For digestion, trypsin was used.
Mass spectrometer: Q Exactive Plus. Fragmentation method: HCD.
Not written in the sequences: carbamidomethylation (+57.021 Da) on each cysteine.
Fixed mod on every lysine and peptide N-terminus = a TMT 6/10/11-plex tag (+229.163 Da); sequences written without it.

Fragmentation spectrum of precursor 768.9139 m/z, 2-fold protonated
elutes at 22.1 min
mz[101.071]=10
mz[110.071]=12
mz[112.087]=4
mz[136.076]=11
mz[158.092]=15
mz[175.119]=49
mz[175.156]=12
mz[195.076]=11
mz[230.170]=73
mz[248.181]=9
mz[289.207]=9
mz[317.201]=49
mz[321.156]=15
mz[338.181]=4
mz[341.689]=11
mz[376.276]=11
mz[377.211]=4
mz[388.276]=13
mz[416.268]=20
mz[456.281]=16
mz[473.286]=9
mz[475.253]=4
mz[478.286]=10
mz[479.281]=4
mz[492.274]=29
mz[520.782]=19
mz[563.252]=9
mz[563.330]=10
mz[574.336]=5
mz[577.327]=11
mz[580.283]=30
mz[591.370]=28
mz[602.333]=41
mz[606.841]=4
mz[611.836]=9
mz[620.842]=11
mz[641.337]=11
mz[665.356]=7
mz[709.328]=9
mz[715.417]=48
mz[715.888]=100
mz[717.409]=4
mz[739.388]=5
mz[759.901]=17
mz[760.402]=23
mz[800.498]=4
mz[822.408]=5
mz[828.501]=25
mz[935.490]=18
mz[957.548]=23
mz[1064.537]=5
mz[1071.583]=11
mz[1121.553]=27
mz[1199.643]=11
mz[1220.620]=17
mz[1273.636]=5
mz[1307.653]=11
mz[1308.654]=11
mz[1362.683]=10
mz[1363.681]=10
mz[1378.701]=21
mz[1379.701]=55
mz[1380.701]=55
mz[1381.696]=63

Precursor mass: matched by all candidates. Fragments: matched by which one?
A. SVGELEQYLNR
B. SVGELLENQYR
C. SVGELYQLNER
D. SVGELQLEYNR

Choice B, SVGELLENQYR.

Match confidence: high
Fragment ions: 101.071 is imm. Q, 112.087 is imm. R-NH3, 136.076 is imm. Y, 158.092 is y1-NH3, 175.119 is y1, 230.170 is cleaved tag, 289.207 is a1, 317.201 is b1, 321.156 is y2-NH3, 338.181 is y2, 388.276 is a2, 416.268 is b2, 473.286 is b3, 563.252 is y4-NH3, 574.336 is a4, 580.283 is y4, 602.333 is b4, 709.328 is y5, 715.417 is b5, 759.901 is precursor-H2O^2, 760.402 is precursor-NH3^2, 822.408 is y6, 828.501 is b6, 935.490 is y7, 957.548 is b7, 1064.537 is y8, 1071.583 is b8, 1121.553 is y9, 1199.643 is b9, 1220.620 is y10